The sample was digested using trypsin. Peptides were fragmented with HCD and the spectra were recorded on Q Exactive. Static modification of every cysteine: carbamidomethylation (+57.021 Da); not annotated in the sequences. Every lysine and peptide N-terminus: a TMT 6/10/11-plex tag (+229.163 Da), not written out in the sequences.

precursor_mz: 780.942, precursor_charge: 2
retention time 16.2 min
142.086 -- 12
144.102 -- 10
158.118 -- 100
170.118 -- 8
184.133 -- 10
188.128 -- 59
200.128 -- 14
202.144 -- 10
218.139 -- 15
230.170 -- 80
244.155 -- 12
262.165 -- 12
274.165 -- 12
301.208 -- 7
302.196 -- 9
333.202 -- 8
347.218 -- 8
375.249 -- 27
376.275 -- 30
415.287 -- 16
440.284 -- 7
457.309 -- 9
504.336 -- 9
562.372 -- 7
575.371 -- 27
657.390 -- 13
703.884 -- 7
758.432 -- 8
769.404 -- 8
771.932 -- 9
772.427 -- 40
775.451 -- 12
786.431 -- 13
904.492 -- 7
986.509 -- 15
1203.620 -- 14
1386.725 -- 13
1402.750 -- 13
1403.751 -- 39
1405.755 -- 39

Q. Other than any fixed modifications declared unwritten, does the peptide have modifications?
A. No reportable modification.

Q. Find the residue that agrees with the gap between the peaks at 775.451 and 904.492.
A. Difference 129.041, in line with glutamate (E) (residue mass 129.043).

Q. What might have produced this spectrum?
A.
* ARAEEAEAQK [firm]

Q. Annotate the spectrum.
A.
376.275 y1
504.336 y2
575.371 y3
775.451 y5
904.492 y6
301.208 b1
457.309 b2
657.390 b4
786.431 b5
986.509 b7
758.432 y5-NH3
440.284 b2-NH3
769.404 b5-NH3
771.932 precursor-H2O^2+
772.427 precursor-NH3^2+
230.170 cleaved tag

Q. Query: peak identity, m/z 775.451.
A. The annotation at m/z 775.451 is y5, which stands for the last 5 residues (AEAQK), charge 1+.